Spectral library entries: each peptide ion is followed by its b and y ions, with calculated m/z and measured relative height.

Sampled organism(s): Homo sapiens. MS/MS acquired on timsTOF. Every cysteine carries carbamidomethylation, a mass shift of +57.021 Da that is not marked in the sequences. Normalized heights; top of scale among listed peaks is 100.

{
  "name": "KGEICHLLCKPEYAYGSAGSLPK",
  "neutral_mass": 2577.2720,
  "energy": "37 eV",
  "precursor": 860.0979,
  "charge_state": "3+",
  "MZ": [244.166,850.418,1111.539,444.282,620.320,879.457,476.258,814.900,501.303,1239.634,572.340,1168.064,814.393,870.935,670.330,931.950,716.394,838.424,659.372,621.804,1339.653,951.508],
  "abundance": [100,69,66,48,45,45,44,44,43,43,42,40,39,39,38,34,33,33,31,30,24,16],
  "assignment": ["y2+","b14++","b9+","y4+","b10++","y9+","b8++","b13++","y5+","b10+","y6+","b21++","y15++","y16++","y13++","b15++","y8+","b7+","y7+","y12++","y13+","b8+"]
}

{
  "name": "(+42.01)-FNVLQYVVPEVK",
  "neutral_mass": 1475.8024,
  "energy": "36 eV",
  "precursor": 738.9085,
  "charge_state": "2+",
  "MZ": [403.198,516.282,304.129,833.477,1074.619,246.181,472.277,1005.540,670.413,906.472,644.340,1173.688,571.345,961.535,1287.731,807.404],
  "abundance": [100,60,56,50,39,36,33,32,26,23,21,18,14,14,14,11],
  "assignment": ["b3+","b4+","b2+","y7+","y9+","y2+","y4+","b8+","y6+","b7+","b5+","y10+","y5+","y8+","y11+","b6+"]
}

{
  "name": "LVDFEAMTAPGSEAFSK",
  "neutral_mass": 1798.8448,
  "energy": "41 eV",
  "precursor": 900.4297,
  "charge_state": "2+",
  "MZ": [822.399,675.335,475.255,893.436,907.423,994.484,604.298,725.346,328.187,381.213,978.460,1196.562,213.160,1419.646,668.325,581.293,1125.525,1587.700,1325.604,1472.673,1219.566,452.250,806.375],
  "abundance": [100,91,58,50,48,43,42,38,37,36,36,31,30,27,26,26,25,22,20,18,18,16,12],
  "assignment": ["y8+","b6+","b4+","y9+","b8+","y10+","b5+","y7+","b3+","y3+","b9+","y12+","b2+","b14+","y6+","y5+","y11+","y15+","y13+","y14+","b12+","y4+","b7+"]
}

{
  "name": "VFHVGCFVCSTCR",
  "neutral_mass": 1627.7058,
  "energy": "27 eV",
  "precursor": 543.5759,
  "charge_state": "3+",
  "MZ": [683.260,847.392,342.134,247.144,523.229,391.668,540.293,384.203,483.271,691.792,946.460,782.328,350.665,436.197,929.397,573.728,424.200,335.150,700.324],
  "abundance": [100,33,31,23,23,21,19,16,16,15,14,14,11,11,10,10,9,7,6],
  "assignment": ["y5+","b7+","y5++","b2+","y4+","y6++","b5+","b3+","b4+","y11++","b8+","y6+","b6++","y3+","y7+","y9++","b7++","y2+","b6+"]
}

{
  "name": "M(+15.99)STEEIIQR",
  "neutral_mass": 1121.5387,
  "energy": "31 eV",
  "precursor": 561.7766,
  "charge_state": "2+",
  "MZ": [787.431,416.262,975.511,303.178,658.388,235.075,529.346,888.479],
  "abundance": [100,86,66,52,50,47,36,31],
  "assignment": ["y6+","y3+","y8+","y2+","y5+","b2+","y4+","y7+"]
}

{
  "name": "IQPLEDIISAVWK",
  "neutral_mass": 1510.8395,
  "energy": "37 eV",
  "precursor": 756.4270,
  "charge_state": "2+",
  "MZ": [1060.567,703.414,931.525,1080.594,333.192,816.498,1270.704],
  "abundance": [100,91,78,78,76,72,52],
  "assignment": ["y9+","y6+","y8+","b10+","y2+","y7+","y11+"]
}

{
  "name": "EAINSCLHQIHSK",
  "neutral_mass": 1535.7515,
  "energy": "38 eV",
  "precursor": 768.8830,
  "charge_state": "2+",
  "MZ": [428.214,371.204,234.145,484.288,1053.478,515.246,1109.552,925.420,749.405,1336.679,1166.562,1022.520,314.171,612.346,862.489,1223.595],
  "abundance": [100,80,78,76,73,66,64,61,49,47,43,42,40,38,35,32],
  "assignment": ["b4+","y3+","y2+","y4+","b9+","b5+","y9+","b8+","y6+","y11+","b10+","y8+","b3+","y5+","y7+","y10+"]
}

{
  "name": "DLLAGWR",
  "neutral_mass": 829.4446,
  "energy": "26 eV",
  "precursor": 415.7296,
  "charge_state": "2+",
  "MZ": [602.341,489.257,229.118,418.220,342.202,715.425],
  "abundance": [100,83,55,49,33,16],
  "assignment": ["y5+","y4+","b2+","y3+","b3+","y6+"]
}

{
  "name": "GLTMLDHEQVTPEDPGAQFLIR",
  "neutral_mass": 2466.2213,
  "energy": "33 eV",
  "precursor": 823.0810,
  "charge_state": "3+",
  "MZ": [621.828,613.298,451.266,901.525,672.351,1225.588,1242.648,562.774,1124.541,1016.552,508.780,513.240,676.414,785.915,288.203,783.859,804.473,1033.021,896.415,1098.541,897.413,272.160,1025.472,832.385,960.444,860.896,1566.710,548.355,1147.062,768.371,1145.595,1451.683,976.479,1033.978,1343.695,661.824,338.711,721.886,726.345,747.451,1090.520,631.312,403.201,401.287,516.285,1149.065,918.966],
  "abundance": [100,50,49,36,30,27,27,26,26,20,19,12,11,10,8,8,8,8,8,8,7,7,6,6,6,6,6,6,5,5,5,5,4,4,4,3,3,3,3,3,3,3,3,2,2,2,2],
  "assignment": ["y11++","b11++","y8++","y8+","y12++","b11+","y11+","b10++","b10+","y9+","y9++","b9++","y5+","y14++","y2+","b14++","y7+","y18++","b17++","y19++","b8+","b3+","b9+","b15++","b18++","b16++","b14+","y4+","b21++","b7+","y10+","b13+","y17++","b19++","y12+","b12++","y5++","y13++","b13++","y6+","b20++","b6+","b4+","y3+","b5+","y20++","y16++"]
}

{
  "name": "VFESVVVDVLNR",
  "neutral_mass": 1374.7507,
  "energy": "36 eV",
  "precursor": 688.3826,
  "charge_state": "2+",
  "MZ": [501.314,1000.579,814.478,463.219,1129.621,715.410,616.341,913.547],
  "abundance": [100,42,34,27,21,20,17,15],
  "assignment": ["y4+","y9+","y7+","b4+","y10+","y6+","y5+","y8+"]
}

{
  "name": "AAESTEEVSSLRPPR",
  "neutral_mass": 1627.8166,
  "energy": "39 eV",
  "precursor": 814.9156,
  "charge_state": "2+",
  "MZ": [369.224,1169.627,812.474,525.326,718.289],
  "abundance": [100,91,88,83,31],
  "assignment": ["y3+","y10+","y7+","y4+","b7+"]
}

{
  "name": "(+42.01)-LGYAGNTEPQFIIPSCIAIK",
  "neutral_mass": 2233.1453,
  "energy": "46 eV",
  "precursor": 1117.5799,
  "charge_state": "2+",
  "MZ": [788.433,848.378,1161.670,1073.490,1014.602,331.234,444.318,719.336,1446.726,1333.642,447.224,945.431,1220.558,618.288,1386.781,1515.824,901.518],
  "abundance": [100,87,37,36,36,32,32,31,29,27,26,26,25,23,22,19,18],
  "assignment": ["y7+","b8+","y10+","b10+","y9+","y3+","y4+","b7+","b13+","b12+","b4+","b9+","b11+","b6+","y12+","y13+","y8+"]
}

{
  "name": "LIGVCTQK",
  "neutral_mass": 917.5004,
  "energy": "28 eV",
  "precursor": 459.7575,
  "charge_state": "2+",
  "MZ": [692.340,805.424,536.250,376.219,635.318,275.171],
  "abundance": [100,27,19,10,6,5],
  "assignment": ["y6+","y7+","y4+","y3+","y5+","y2+"]
}

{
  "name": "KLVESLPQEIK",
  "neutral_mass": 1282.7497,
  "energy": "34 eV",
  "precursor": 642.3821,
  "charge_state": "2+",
  "MZ": [727.435,943.509,1042.578,614.351,242.186,814.467,557.329,767.466,895.525,260.197,670.413,1155.662,341.255,470.297,1024.567,517.298,389.239,1137.651],
  "abundance": [100,97,91,72,66,65,57,51,50,44,42,42,34,34,32,26,23,21],
  "assignment": ["y6+","y8+","y9+","y5+","b2+","y7+","b5+","b7+","b8+","y2+","b6+","y10+","b3+","b4+","b9+","y4+","y3+","b10+"]
}